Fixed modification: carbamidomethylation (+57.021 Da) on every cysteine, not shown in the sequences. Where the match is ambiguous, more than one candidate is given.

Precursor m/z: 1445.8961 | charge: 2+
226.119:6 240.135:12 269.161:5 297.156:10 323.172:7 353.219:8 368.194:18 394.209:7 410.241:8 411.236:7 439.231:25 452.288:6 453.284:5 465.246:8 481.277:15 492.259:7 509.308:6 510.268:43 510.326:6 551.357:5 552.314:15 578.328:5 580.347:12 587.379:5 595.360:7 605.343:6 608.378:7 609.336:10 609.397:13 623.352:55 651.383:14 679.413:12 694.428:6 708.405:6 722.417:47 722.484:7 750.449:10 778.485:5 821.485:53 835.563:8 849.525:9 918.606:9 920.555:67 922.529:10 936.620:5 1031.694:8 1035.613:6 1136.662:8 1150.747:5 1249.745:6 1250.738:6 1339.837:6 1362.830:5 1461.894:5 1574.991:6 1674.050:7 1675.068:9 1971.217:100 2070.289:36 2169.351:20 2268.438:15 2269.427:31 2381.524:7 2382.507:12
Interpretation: AAAGPAAIVVVPSIVIVILTLTSFLLDVK 99%
Molecular formula: C138H236N30O36
Bond coverage: 17 of 28
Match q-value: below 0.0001
Peak annotations: 226.119: int AGP, 240.135: int PAA, 297.156: int AAGP, 353.219: int PAAI, 368.194: b(5), 411.236: a(6), 439.231: b(6), 452.288: int PAAIV, 492.259: b(7)-H2O, 510.268: b(7), 510.326: int PSIVI, 551.357: int PAAIVV, 587.379: y(5), 595.360: a(8), 605.343: b(8)-H2O, 609.397: int PSIVIV, 623.352: b(8), 694.428: a(9), 722.417: b(9), 821.485: b(10), 920.555: b(11), 922.529: y(8), 1035.613: y(9), 1136.662: y(10), 1249.745: y(11), 1250.738: y(11) isotope, 1362.830: y(12), 1461.894: y(13), 1574.991: y(14), 1674.050: y(15), 1675.068: y(15) isotope, 1971.217: y(18), 2070.289: b(22), 2169.351: y(20), 2268.438: y(21), 2269.427: y(21) isotope, 2381.524: y(22)

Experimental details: The sample was taken from Bombyx mori. Sample details: extract: HILIC glycopeptide enrichment, trypsin in-solution digest. The protease used was trypsin. Instrument: Q Exactive HF (fragmentation by HCD).